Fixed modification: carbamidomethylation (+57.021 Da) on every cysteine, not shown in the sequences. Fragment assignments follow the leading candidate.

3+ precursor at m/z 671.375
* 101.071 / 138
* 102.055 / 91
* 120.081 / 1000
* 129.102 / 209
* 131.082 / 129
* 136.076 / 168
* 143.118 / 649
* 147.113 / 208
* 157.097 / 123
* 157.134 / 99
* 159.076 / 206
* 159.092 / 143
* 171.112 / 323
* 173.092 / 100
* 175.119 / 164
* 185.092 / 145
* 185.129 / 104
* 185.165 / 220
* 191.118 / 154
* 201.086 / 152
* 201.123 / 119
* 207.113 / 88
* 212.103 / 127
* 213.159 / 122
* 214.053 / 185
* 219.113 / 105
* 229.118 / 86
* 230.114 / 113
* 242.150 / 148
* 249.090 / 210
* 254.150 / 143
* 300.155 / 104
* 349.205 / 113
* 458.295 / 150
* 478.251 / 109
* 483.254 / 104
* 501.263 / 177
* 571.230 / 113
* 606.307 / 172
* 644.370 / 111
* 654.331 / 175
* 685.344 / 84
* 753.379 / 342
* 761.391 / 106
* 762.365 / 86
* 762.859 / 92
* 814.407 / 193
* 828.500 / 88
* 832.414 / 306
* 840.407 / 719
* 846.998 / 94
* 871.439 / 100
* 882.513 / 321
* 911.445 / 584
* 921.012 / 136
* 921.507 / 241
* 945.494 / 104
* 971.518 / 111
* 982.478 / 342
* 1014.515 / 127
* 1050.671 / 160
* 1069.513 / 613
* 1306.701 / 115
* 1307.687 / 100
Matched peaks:
  102.055 imm(E)
  129.102 y1-H2O+
  147.113 y1+
  159.092 imm(W)
  185.092 b2-CH4SO+
  249.090 b2+
  458.295 y4+
  483.254 b5-CH4SO+
  644.370 y5+
  828.500 y7+
  832.414 b7+
  846.998 y15++
  882.513 y16++
  911.445 b8-H2O+
  982.478 b9-H2O+
Putative peptide: TM[Oxidation]ANIERPAIAAIWPTLK - high, 90%
Molecular formula: C91H150N24O25S
Theoretical neutral mass: 2011.0925 Da
Share of listed intensity explained: 25%
Neutral mass: 2011.103 Da
Stretches of unproven order: T1-M2, N4-R7, P8-A11, A12-I13, P15-L17
Probably mixed in: ASLQTPSFISAASFQETTK [z=3] - b2+ 159.076, y4+ 478.251, b5+ 501.263, y5+ 606.307, y6+ 753.379, y7+ 840.407, y10+ 1069.513

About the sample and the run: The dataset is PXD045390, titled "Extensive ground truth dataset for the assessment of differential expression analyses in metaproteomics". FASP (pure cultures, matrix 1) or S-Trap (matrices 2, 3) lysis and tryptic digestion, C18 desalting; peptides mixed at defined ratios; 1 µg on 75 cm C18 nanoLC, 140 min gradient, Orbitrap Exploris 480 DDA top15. Proteins were cut into peptides with trypsin. Fragmentation: HCD; instrument: Orbitrap Exploris 480.